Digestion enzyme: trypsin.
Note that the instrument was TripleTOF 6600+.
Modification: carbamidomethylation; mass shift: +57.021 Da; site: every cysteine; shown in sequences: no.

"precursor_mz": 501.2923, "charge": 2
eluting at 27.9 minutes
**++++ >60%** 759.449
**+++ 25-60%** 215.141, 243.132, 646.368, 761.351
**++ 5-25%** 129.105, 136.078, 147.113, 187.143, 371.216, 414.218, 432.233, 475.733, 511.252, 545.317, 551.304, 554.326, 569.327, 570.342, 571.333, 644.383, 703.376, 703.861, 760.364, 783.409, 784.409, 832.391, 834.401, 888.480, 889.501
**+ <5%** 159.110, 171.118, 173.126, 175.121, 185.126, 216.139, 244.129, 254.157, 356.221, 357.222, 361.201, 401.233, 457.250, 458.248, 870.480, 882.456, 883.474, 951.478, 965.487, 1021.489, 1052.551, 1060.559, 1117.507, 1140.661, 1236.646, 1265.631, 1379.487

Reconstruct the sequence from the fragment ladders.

Taking the precursor at m/z 501.2923 with its charge of 2+, we get a neutral mass of 1000.570 Da.

y ions, from the C-terminus, starting at water plus a proton (19.018):
y1 175.121: +156.103 = R
y2 361.201: +186.080 = W
y3 432.233: +71.032 = A
y4 545.317: +113.084 = L/I
y5 646.368: +101.051 = T
y6 759.449: +113.081 = L/I
y7 888.480: +129.031 = E
Delta (MH+ - last y): 113.10 = L/I

b ions read from the N-terminal end; the starting point is a proton (1.007):
b2 243.132: +242.125 = a gap that may be E + L/I, or K + N (this step gives no order)
b3 356.221: +113.089 = L/I
b5 570.342: +214.121 = a gap that may be L/I + T (this step gives no order)
From the end of the b ladder to the whole peptide (MH+, less water): 413.22 = an unassigned stretch

Peptide matched to the spectrum: IELTLAWR, computed mass 1000.571 Da. These steps cannot tell L from I.

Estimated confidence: 99%
Annotated peaks: 759.449 y6 | 243.132 b2 | 646.368 y5 | 215.141 a2 | 545.317 y4 | 888.480 y7 | 432.233 y3 | 570.342 b5 | 175.121 y1 | 185.126 LA internal | 356.221 b3 | 361.201 y2 | 870.480 y7-H2O